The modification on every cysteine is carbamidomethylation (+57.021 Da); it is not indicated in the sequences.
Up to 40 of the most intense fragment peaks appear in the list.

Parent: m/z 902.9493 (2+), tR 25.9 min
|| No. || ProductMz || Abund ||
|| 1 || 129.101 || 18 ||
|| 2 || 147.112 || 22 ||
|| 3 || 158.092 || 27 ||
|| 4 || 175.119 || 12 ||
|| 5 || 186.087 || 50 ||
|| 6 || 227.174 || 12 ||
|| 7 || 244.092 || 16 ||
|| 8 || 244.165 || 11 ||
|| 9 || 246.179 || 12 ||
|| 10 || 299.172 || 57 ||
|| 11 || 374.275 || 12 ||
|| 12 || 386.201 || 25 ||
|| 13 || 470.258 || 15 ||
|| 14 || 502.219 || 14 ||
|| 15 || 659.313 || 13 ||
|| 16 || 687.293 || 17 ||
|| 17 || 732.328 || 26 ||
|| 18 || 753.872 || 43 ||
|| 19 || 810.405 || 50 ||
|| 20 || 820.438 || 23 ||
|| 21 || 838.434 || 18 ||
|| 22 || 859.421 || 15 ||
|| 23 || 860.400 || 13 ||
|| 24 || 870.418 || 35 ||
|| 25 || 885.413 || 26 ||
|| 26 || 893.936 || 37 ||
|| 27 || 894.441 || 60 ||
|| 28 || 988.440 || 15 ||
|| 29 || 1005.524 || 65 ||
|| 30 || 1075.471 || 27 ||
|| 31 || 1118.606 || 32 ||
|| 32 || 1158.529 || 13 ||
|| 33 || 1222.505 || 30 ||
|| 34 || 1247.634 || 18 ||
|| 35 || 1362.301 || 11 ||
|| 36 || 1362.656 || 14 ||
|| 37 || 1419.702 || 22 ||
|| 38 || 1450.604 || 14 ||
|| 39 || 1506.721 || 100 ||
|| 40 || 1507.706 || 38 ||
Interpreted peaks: 147.11 y1 | 246.18 y2 | 374.28 y3 | 820.44 y7 | 1005.52 y9 | 1118.61 y10 | 1247.63 y11 | 1362.66 y12 | 1419.70 y13 | 1506.72 y14 | 753.87 y14(2+) | 810.41 y15(2+) | 186.09 b2 | 299.17 b3 | 386.20 b4 | 687.29 b7 | 129.10 y1-18 | 158.09 a2 | 893.94 precursor-18(2+) | 894.44 precursor-17(2+)
Peptide: NALSGDELGQSTEEKVK
Estimated confidence: very high, 99%
Competing matches: n/a
Mass error: -0.5 ppm
Share of listed intensity explained: 65%
Bonds covered: 11 of 16

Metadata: Experimental condition: run type: standard. Fragmentation | HCD. No biological sample was used; the peptides were synthesised.